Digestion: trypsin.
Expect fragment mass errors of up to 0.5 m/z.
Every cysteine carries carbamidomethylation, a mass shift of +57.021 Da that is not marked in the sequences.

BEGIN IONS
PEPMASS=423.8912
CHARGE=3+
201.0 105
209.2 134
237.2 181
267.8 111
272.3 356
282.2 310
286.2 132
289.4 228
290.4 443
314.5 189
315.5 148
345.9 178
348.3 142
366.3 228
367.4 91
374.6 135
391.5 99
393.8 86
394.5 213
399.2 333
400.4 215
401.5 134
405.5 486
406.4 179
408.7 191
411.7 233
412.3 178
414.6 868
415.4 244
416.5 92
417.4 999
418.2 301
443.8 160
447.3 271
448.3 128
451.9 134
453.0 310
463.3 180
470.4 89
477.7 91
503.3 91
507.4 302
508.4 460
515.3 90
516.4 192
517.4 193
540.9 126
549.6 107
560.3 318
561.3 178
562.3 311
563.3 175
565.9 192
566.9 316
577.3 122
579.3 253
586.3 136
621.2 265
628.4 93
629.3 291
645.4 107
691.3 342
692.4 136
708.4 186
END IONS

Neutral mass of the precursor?
1268.652 Da = 3 × (m/z − 1.00728).

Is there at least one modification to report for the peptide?
No modifications to list.

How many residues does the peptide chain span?
9 residues in total.

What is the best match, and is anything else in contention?
EREEFYRLK
Probability: 0.95
Competing matches: -

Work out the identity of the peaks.
290.4  y4++
691.3  b5
562.3  b8++
418.2  precursor-H2O+++
579.3  y4
692.4  b5 iso1
286.2  b2

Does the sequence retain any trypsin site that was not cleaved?
Yes: after R2 and R7 (2 in all).

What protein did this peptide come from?
V-type proton ATPase subunit D (CGI_10016143, K1QMV7), residues 208 to 216; number of other genes with the same peptide: 1.

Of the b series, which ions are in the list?
b2, b5 and b8.

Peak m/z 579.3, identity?
What appears at m/z 579.3 is y4, namely the last 4 residues (YRLK), charge 1+.